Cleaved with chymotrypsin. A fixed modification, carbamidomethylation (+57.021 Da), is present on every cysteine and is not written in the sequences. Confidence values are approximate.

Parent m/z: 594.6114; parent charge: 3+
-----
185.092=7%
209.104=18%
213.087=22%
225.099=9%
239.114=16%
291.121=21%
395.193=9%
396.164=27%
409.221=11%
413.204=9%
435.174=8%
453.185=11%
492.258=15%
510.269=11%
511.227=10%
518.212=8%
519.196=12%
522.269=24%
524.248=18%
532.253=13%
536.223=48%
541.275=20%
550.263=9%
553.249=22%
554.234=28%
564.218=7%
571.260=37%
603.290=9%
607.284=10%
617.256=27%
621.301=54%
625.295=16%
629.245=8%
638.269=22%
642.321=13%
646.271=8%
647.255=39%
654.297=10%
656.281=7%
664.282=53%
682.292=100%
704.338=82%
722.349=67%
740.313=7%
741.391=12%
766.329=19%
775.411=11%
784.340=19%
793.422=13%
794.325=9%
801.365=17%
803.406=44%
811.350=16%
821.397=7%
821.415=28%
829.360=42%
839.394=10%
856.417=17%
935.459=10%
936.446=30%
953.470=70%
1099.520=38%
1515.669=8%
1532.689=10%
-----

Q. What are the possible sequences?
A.
#1 GNHSGTQFPDVTHATVN - firm, 99%

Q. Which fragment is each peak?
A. int PD-CO 185.09 | int HA 209.10 | int PD 213.09 | int HS 225.10 | int TH 239.11 | b3-H2O 291.12 | b4 396.16 | int VTHA 409.22 | int PDVT 413.20 | b5-H2O 435.17 | b5 453.19 | y5-NH3 524.25 | b6-H2O 536.22 | y5 541.28 | int PDVTH 550.26 | b6 554.23 | int PDVTHA 621.30 | y6-NH3 625.30 | y6 642.32 | a7 654.30 | b7-H2O 664.28 | b7 682.29 | y7 741.39 | a8 801.37 | b8-H2O 811.35 | b8 829.36 | y8-NH3 839.39 | y8 856.42 | y9-H2O 935.46 | y9-NH3 936.45 | y9 953.47 | b15-H2O 1532.69